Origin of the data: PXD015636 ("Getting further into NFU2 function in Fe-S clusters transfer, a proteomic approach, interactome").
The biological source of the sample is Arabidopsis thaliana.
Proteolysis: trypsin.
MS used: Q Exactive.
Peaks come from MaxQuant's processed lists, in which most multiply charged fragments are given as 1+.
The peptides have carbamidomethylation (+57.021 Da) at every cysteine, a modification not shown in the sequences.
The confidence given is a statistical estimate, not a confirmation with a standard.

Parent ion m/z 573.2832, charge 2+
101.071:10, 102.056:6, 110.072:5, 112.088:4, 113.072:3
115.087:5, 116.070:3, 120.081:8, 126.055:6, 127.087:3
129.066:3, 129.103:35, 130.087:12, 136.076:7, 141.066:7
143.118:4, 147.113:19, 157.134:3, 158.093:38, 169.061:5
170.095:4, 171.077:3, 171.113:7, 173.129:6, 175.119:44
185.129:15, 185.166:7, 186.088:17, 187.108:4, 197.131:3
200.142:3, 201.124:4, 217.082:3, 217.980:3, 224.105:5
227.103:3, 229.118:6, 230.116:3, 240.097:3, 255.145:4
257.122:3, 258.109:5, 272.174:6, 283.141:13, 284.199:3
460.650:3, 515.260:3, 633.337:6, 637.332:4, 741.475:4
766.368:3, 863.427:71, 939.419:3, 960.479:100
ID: unidentified